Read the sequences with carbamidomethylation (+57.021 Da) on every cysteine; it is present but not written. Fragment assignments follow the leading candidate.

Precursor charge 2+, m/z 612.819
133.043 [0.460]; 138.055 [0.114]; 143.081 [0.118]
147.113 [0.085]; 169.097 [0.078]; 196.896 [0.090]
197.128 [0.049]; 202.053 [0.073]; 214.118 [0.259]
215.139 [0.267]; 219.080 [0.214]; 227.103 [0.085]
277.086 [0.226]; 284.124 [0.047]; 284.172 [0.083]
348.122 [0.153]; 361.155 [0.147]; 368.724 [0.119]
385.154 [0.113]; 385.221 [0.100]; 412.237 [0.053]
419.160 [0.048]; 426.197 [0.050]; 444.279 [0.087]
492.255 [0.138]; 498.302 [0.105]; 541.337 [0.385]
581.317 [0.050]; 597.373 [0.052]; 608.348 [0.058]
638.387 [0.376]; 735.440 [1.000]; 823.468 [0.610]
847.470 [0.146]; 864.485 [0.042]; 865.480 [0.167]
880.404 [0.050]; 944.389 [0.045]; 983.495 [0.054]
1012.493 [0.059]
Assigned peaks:
y1 +K: 147.113
y4 +PSL: 444.279
y5 +P: 541.337
y6 +P: 638.387
y7 +P: 735.440
y8 +E: 864.485
b2 +AA: 143.081
b3 +A: 214.118
b4 +M[+15.9949]: 361.155
b5-CH4SO: 426.197
internal-AM[+15.9949]: 219.080
internal-EP: 227.103
internal-M[+15.9949]E: 277.086
internal-AM[+15.9949]E: 348.122
internal-AAM[+15.9949]E: 419.160
Sequences that fit: {"AAAM[+15.9949]EPPPPSLK": "near certain"}
Chemical formula: C54H89N13O17S
Theoretical neutral mass: 1223.6220 Da
Explained intensity: 51%
Backbone bonds with an ion: 8 of 11
From protein: Vacuolar protein sorting-associated protein 1 (SMACR_04485, A0A8S8ZX08)
Protein positions: 595-606
Apparently also in the isolation window: EICPEVITHK, 2+, precursor 613.32. Ions: y2 284.172, y3 385.221, y4 498.302, y5 597.373, y7 823.468, y8 983.495

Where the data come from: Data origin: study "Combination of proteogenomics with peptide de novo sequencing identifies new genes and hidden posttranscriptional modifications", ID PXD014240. Sample origin: Sordaria macrospora. Experimental condition: strain: R19027 (wild type); genotype: wild type; genome: PRJNA391581; material: mycelium; time: 7 days; medium: BMM liquid medium; method: trypsin digestion, pH 8. The proteins were cleaved with trypsin.